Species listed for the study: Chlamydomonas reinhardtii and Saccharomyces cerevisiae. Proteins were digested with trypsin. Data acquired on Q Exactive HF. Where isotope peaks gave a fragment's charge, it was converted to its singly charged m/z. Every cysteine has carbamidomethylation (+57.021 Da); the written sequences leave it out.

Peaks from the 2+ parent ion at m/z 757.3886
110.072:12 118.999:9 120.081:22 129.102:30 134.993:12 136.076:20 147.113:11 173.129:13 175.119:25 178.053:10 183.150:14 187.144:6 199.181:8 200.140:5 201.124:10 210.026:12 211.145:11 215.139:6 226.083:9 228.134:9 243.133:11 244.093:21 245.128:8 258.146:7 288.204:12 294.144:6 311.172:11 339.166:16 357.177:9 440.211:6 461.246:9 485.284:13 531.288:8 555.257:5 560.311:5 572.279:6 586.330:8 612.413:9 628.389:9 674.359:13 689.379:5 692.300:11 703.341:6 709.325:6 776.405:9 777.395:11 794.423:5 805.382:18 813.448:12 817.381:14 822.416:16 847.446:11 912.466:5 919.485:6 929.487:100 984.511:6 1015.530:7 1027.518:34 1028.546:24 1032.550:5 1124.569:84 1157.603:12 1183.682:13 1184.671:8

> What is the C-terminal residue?
R = arginine.

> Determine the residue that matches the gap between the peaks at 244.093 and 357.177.
The separation is 113.084, consistent with leucine or isoleucine (L/I) at residue mass 113.084.

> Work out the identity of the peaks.
mz,ion
120.081,immonium F
136.076,immonium Y
175.119,y1
226.083,b2-H2O
244.093,b2
339.166,b3-H2O
357.177,b3
555.257,y4-NH3
572.279,y4
912.466,y7-NH3
929.487,y7
1028.546,y8
1157.603,y9

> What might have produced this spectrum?
1. ENLEVPFIYAYR	confident, 99%

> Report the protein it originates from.
Transcription elongation factor SPT6 (SPT6, P23615, Saccharomyces cerevisiae), residues 384 to 395.

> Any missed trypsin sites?
No site was missed.

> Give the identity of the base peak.
m/z 929.487 is labelled y7, which refers to the last 7 residues (PFIYAYR), charge 1+.